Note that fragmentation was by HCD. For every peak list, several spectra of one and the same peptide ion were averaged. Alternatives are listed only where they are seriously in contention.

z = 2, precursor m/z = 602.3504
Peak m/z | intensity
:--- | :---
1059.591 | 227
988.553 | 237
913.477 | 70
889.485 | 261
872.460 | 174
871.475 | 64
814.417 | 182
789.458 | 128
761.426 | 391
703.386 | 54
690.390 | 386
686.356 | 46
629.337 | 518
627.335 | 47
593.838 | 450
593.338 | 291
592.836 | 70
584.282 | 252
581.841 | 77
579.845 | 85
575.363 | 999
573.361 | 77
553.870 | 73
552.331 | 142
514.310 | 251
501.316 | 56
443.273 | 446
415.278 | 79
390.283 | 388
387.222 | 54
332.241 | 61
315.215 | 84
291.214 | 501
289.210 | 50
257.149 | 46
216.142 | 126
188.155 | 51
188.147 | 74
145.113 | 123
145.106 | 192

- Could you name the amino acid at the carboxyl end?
  That is lysine (K).

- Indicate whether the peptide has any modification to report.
  Yes, this peptide has an iTRAQ 4-plex tag on the N-terminus and an iTRAQ 4-plex tag on K9.

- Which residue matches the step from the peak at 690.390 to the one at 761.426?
  A gap of 71.036 fits alanine (A), residue mass 71.037.

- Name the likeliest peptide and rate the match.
  #1 [iTRAQ4plex]-AVQADGQVK[iTRAQ4plex]	0.99

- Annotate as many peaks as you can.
  - 145.106: whole tag
- 291.214: y1
- 315.215: b2
- 390.283: y2
- 415.278: a3
- 443.273: b3
- 501.316: y3-NH3
- 514.310: b4
- 575.363: y4
- 593.338: precursor-H2O²⁺
- 593.838: precursor-NH3²⁺
- 629.337: b5
- 686.356: b6
- 690.390: y5
- 761.426: y6
- 814.417: b7
- 871.475: y7-H2O
- 872.460: y7-NH3
- 889.485: y7
- 913.477: b8
- 988.553: y8